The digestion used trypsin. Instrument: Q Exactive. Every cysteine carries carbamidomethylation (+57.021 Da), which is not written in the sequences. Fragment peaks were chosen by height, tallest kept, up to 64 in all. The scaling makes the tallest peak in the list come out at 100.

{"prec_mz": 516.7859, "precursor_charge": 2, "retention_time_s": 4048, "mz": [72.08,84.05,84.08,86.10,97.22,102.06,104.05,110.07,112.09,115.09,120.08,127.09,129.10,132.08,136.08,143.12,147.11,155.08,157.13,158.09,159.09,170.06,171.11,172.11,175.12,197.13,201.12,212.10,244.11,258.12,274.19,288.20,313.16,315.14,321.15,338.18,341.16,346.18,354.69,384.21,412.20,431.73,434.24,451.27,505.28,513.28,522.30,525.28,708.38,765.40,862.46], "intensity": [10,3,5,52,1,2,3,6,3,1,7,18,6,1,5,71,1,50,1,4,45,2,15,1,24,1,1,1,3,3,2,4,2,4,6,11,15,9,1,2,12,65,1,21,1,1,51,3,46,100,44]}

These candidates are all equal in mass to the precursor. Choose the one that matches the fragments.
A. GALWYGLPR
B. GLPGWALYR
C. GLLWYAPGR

B.

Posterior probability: 99%
Interpreted peaks: 86.10 -> imm(L/I) | 112.09 -> imm(R-17) | 127.09 -> PG-28 internal | 136.08 -> imm(Y) | 143.12 -> a2 | 155.08 -> PG internal | 158.09 -> y1-17 | 159.09 -> imm(W) | 171.11 -> b2 | 175.12 -> y1 | 244.11 -> GW internal | 258.12 -> WA internal | 315.14 -> GWA internal | 321.15 -> y2-17 | 338.18 -> y2 | 341.16 -> PGW internal | 346.18 -> y5-17^2+ | 354.69 -> y5^2+ | 412.20 -> PGWA internal | 431.73 -> y7^2+ | 434.24 -> y3-17 | 451.27 -> y3 | 505.28 -> y4-17 | 522.30 -> y4 | 525.28 -> PGWAL internal | 708.38 -> y5 | 765.40 -> y6 | 862.46 -> y7